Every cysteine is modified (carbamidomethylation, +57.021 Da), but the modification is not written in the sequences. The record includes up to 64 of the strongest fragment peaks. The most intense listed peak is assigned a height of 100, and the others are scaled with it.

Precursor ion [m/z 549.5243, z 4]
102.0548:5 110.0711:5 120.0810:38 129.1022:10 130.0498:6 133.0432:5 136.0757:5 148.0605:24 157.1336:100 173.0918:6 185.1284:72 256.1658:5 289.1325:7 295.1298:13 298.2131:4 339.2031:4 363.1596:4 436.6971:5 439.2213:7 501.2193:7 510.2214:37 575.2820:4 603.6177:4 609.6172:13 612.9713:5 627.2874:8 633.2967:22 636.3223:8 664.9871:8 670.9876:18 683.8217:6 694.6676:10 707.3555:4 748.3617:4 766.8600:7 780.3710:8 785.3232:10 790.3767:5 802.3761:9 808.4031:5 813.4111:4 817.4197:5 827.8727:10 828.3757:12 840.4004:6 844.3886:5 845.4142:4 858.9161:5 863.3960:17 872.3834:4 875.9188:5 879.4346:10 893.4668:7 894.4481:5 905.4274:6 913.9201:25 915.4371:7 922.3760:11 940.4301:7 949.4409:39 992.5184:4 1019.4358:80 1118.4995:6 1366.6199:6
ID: LAIATACKTFVPHRSSCFE
Conf.: 99%
Chemical formula: C96H151N27O28S2 | Theoretical neutral mass: 2194.0663 Da | Precursor mass error: +0.8 ppm | Explained intensity: 76% | Bond coverage: 14 of 18 | Observed mass: 2194.068 Da | Order not shown by the fragments: C7-K8, R14-C17
Peaks accounted for:
102.0548: immonium E
110.0711: immonium H
120.0810: immonium F
130.0498: y1-18
133.0432: immonium C(cam)
148.0605: y1
157.1336: a2
173.0918: int. AT
185.1284: b2
256.1658: int. AIA
289.1325: int. CK
295.1298: y2
298.2131: b3
501.2193: y8-18^2
510.2214: y8^2
609.6172: y15^3
633.2967: y10^2
670.9876: y17^3
683.8217: y11^2
694.6676: y18^3
785.3232: y6
827.8727: y13^2
828.3757: y13^2 13C
863.3960: y14^2
913.9201: y15^2
922.3760: y7
940.4301: y16-18^2
949.4409: y16^2
1019.4358: y8
1118.4995: y9
1366.6199: y11

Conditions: Sample details: run type: standard. Peptides were fragmented with HCD. These are synthetic peptides, not a digest.